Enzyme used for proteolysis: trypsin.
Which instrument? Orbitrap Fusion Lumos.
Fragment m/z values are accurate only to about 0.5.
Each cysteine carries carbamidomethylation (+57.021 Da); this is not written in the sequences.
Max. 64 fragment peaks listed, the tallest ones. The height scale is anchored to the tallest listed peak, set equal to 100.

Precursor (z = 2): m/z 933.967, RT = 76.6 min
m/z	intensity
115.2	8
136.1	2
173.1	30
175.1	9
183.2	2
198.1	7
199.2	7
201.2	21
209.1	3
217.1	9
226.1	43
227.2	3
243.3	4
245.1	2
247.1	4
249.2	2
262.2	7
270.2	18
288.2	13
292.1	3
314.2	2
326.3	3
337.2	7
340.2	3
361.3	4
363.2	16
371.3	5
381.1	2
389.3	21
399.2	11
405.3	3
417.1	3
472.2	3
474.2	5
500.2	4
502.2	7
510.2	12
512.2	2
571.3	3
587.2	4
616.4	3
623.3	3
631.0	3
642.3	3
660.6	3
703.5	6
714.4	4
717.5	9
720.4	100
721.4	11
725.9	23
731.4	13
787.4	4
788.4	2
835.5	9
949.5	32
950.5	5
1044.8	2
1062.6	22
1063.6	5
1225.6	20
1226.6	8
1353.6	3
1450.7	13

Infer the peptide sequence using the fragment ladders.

Precursor (2+) at m/z 933.967: neutral mass 1865.919 Da.

y ladder from the C-terminus, baseline water + proton = 19.018:
y1 175.1: +156.1 = R
y2 262.2: +87.1 = S
y3 363.2: +101.0 = T
y4 510.2: +147.0 = F
y5 623.3: +113.1 = L/I
y6 720.4: +97.1 = P
y7 835.5: +115.1 = D
y8 949.5: +114.0 = N
y9 1062.6: +113.1 = L/I
y10 1225.6: +163.0 = Y
y11 1353.6: +128.0 = K/Q
y12 1450.7: +97.1 = P
What remains between the final y ion and the whole peptide (MH+)? 416.2 = a gap of unknown composition

b ladder from the N-terminus, baseline proton = 1.007:
b2 201.2: +200.2 = a gap, perhaps A + E, or L/I + S, or T + V
b3 288.2: +87.0 = S
b4 417.1: +128.9 = E
b6 642.3: +225.2 = a gap, perhaps K/Q + P

Sequence with mass gaps: (200.2 Da)SEP(K/Q)YLNDPLFTSR. L = Leu or Ile.

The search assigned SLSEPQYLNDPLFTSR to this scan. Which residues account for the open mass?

SL weighs 200.116, for the gap of 200.2.
Its calculated mass is 1865.916 Da, and the precursor gives 1865.919.

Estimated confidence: 0.99
Ions assigned: 136.1 = imm Y, 173.1 = a2, 175.1 = y1, 183.2 = b2-H2O, 201.2 = b2, 245.1 = y2-NH3, 262.2 = y2, 270.2 = b3-H2O, 288.2 = b3, 363.2 = y3, 389.3 = a4, 399.2 = b4-H2O, 417.1 = b4, 510.2 = y4, 623.3 = y5, 642.3 = b6, 703.5 = y6-NH3, 720.4 = y6, 721.4 = y6 isotope, 725.9 = y12++, 787.4 = b7-H2O, 835.5 = y7, 949.5 = y8, 950.5 = y8 isotope, 1062.6 = y9, 1063.6 = y9 isotope, 1225.6 = y10, 1353.6 = y11, 1450.7 = y12